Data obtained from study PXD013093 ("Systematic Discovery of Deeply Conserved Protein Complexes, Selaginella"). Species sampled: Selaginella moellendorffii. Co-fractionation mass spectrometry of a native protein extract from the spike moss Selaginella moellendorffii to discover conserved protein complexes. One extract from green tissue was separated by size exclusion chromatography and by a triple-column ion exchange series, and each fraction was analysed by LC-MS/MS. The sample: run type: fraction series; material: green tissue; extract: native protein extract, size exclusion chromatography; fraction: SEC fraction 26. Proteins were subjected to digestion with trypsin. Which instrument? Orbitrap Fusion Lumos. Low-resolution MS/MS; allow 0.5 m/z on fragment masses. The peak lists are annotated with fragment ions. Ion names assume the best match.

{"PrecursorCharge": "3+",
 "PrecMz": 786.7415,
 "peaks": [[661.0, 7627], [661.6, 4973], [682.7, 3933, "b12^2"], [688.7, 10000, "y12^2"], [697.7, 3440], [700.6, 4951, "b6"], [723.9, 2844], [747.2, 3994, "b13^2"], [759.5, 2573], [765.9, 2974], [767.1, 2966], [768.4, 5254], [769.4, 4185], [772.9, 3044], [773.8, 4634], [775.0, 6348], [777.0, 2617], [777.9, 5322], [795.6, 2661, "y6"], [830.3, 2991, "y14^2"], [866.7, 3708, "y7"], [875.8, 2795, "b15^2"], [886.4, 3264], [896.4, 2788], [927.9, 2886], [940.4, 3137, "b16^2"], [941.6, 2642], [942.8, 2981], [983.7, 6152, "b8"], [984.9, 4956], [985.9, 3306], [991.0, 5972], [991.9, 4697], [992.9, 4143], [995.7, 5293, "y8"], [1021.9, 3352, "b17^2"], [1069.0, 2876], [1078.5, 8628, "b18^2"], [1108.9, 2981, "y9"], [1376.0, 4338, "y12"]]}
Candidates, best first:
* KQDVTQPWPGLLEAWEYLGK (very strong, 99%)
Chemical formula: C111H164N26O31
Calculated mass: 2357.2056 Da
Intensity explained: 41%
Bonds covered: 10 of 19
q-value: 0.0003
Precursor neutral mass: 2357.203 Da
Order not fixed by the main ion series: K1-Q6, P7-W8, P9-L11, G19-K20